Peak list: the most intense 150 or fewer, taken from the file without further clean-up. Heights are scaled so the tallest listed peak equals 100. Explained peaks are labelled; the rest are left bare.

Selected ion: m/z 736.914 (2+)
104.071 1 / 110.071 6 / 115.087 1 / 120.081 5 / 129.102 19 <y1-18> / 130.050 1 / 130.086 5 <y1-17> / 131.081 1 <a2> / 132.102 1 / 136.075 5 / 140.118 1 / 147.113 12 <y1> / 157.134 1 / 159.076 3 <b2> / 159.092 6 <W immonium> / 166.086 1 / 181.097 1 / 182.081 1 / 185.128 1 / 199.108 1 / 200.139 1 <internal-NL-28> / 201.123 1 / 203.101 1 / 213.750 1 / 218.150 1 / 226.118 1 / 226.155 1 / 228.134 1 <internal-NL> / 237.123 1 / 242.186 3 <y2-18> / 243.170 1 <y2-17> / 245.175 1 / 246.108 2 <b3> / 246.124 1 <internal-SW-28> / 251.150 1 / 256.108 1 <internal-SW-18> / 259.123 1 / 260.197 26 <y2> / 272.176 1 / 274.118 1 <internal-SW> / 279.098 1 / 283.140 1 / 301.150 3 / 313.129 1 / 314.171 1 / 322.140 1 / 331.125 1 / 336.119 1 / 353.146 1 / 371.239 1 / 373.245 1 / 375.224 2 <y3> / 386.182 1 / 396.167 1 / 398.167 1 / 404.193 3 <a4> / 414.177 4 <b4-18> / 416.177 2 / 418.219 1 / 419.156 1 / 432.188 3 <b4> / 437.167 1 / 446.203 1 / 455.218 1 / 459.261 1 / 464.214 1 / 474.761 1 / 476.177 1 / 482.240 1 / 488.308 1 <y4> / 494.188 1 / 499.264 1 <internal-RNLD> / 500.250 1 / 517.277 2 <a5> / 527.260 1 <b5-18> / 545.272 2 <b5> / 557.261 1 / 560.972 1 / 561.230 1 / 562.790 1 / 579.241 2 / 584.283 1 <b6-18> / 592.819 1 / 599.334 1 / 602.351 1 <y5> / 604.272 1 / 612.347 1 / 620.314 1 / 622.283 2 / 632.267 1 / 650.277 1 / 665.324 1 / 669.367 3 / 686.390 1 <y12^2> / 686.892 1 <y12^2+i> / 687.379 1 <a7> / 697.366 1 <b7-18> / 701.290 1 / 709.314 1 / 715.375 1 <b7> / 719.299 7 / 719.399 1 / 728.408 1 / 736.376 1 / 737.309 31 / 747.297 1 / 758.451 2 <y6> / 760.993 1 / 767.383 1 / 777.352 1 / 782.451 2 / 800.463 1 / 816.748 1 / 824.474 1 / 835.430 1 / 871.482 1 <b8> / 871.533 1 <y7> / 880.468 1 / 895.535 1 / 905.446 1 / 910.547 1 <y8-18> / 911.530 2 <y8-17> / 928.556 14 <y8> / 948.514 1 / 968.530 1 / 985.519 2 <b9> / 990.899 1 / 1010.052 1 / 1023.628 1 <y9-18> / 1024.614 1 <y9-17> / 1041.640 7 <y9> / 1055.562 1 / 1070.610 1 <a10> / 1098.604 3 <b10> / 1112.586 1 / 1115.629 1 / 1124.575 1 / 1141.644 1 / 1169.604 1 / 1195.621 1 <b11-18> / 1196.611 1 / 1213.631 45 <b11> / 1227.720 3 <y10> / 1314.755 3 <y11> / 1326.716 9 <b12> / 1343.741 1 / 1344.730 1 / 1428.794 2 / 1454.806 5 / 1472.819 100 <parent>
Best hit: TGSWIGLRNLDLK
ID confidence: confident, 99%
Formula: C66H109N19O19
Matched intensity: 70%
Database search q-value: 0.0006
Source protein: Low affinity immunoglobulin epsilon Fc receptor (FCER2, P06734)
Position in protein: 217-229

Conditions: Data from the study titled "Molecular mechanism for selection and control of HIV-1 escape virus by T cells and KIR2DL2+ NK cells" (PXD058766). Species listed for the study: Homo sapiens and Human immunodeficiency virus 1. Sample details: strain: CD4.221-C*12:02; material: B lymphoblastoid cells; treatment: HIV-1 NL4-3 PolV472A infection; genotype: virus Pol V472A mutant; time: 3 days post infection; extract: HLA class I peptides (W6/32 immunoprecipitation); fraction: even fraction pool. These peptides were analyzed without prior protease digestion. Recorded on Q Exactive HF.